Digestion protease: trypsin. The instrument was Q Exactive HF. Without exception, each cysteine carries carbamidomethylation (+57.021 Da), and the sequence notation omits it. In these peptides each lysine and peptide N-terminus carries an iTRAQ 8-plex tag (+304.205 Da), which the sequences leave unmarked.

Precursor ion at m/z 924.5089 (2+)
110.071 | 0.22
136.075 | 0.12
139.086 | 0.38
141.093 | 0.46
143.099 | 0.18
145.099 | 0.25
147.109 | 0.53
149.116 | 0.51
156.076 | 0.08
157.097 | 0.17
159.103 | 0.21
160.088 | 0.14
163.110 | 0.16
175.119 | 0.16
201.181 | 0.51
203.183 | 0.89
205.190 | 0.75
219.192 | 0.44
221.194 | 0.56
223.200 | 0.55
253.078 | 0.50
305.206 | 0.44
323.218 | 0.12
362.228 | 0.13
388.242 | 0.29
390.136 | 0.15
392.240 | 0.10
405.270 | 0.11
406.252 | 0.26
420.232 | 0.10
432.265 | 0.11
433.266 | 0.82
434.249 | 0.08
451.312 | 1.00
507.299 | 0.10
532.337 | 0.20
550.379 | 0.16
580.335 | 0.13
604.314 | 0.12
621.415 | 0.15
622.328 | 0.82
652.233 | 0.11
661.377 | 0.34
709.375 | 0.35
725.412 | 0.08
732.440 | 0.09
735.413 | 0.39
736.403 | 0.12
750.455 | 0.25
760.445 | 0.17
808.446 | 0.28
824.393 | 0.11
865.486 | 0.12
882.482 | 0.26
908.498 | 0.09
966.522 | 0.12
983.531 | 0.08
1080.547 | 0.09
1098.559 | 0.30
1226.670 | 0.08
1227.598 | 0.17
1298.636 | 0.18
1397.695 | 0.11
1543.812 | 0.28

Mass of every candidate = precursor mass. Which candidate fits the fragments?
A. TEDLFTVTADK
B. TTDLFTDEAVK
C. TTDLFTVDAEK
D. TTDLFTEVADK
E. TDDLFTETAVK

B
Ion types: b and y; matched: 2 for A, 16 for B, 10 for C, 10 for D and 6 for E.

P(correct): 99%
Explained peaks: 406.25 = b1 | 451.31 = y1 | 507.30 = b2 | 550.38 = y2 | 604.31 = b3-H2O | 621.42 = y3 | 622.33 = b3 | 732.44 = y4-H2O | 735.41 = b4 | 750.46 = y4 | 865.49 = y5 | 882.48 = b5 | 966.52 = y6 | 983.53 = b6 | 1080.55 = b7-H2O | 1098.56 = b7 | 1226.67 = y8 | 1227.60 = b8 | 1298.64 = b9 | 1397.70 = b10